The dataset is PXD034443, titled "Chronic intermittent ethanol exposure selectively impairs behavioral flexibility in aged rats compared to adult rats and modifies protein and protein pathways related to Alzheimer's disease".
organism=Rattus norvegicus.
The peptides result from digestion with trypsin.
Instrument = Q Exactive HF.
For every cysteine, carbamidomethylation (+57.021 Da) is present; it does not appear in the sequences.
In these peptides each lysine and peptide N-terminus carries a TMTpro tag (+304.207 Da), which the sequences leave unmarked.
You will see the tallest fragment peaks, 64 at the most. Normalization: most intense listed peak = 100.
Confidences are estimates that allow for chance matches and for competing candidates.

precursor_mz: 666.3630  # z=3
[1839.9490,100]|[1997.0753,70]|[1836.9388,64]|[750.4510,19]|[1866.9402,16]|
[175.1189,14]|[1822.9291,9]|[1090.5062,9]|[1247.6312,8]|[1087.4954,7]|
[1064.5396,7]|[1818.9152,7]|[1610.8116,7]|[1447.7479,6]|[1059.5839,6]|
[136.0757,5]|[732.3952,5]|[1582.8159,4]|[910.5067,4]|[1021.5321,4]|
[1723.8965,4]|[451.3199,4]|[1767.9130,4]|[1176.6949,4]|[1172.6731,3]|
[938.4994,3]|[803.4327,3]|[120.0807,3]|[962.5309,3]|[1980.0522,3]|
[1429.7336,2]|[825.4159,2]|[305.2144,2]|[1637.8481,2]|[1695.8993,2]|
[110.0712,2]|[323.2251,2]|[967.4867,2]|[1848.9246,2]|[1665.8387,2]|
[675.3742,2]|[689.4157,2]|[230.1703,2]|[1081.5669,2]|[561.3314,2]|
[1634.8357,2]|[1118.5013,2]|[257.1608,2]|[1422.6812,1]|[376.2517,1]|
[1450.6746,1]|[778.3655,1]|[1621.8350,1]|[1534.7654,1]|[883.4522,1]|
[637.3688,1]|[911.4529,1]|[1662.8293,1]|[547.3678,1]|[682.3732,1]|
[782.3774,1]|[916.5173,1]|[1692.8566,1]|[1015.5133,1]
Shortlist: no peptide assigned
Observed mass: 1996.067 Da